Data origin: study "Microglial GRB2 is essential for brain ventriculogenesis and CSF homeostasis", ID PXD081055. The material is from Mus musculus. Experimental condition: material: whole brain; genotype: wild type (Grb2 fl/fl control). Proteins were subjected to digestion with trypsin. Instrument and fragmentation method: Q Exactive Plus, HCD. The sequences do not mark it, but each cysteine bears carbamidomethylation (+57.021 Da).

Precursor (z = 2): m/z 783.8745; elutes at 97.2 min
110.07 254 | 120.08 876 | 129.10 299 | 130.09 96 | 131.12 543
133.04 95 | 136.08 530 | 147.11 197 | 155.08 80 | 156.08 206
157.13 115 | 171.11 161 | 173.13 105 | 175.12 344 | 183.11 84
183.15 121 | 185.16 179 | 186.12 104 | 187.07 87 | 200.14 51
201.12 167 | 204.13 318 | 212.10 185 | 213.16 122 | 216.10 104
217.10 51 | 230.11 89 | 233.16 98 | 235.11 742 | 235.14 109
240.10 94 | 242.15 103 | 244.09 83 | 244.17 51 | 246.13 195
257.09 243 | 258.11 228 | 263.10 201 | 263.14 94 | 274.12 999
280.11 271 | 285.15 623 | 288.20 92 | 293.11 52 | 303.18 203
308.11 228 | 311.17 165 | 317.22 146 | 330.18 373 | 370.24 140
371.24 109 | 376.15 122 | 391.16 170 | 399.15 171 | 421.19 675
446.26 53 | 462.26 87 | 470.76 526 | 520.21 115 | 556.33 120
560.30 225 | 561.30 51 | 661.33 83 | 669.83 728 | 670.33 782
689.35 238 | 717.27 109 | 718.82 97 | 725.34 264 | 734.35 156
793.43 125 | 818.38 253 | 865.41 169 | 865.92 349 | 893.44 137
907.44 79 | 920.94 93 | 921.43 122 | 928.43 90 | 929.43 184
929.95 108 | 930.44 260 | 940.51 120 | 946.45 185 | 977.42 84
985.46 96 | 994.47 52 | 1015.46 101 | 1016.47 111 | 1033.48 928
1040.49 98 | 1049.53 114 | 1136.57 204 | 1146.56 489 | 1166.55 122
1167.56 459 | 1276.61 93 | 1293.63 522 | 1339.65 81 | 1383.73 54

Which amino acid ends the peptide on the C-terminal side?
Lysine, written K.

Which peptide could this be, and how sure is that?
ICFLSQEENELGK [99%]

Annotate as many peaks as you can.
imm(F) = 120.08, y(1)-H2O = 129.10, y(1)-NH3 = 130.09, imm(C(cam)) = 133.04, y(1) = 147.11, y(2)-H2O = 186.12, y(2) = 204.13, a(2) = 246.13, b(2) = 274.12, y(3) = 317.22, b(3) = 421.19, y(4) = 446.26, y(5) = 560.30, y(6) = 689.35, y(12)-NH3^2+ = 718.82, y(7) = 818.38, y(8)-H2O = 928.43, y(8)-NH3 = 929.43, y(8) = 946.45, y(9)-H2O = 1015.46, y(9)-H2O isotope = 1016.47, y(9) = 1033.48, y(10) = 1146.56, y(11)-NH3 = 1276.61, y(11) = 1293.63

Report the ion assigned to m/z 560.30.
At m/z 560.30 the ion is y(5), which denotes the last 5 residues (NELGK), charge 1+.

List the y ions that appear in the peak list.
y1, y2, y3, y4, y5, y6, y7, y8, y9, y10 and y11.

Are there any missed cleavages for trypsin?
The peptide contains none.

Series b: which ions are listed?
b2 and b3.